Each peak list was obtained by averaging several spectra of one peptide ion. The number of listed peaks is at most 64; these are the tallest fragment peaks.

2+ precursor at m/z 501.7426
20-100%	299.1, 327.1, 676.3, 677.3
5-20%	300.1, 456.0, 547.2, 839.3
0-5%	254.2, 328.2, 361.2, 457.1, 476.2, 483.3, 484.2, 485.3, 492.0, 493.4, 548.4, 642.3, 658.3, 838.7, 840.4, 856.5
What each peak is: 361.2 -> y3 +LTK | 476.2 -> y4 +D | 547.2 -> y5 +A | 676.3 -> y6 +E | 327.1 -> b2 +YY | 456.0 -> b3 +E | 642.3 -> b5 +AD | 658.3 -> y6-H2O | 299.1 -> a2 | 457.1 -> b3 iso1 | 677.3 -> y6 iso1
Leading candidate: YYEADLTK (99%)
Mods: none; Formula: C46H67N9O16; Calculated mass: 1001.4706 Da; Matched intensity: 85%; Bond coverage: 4 of 7; Protein's organism: Schizosaccharomyces pombe; Residues whose order the peaks leave open: L6-K8

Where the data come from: Species of origin: Schizosaccharomyces pombe. The peptide ions were fragmented by CID. Fragment m/z values are accurate only to about 0.5.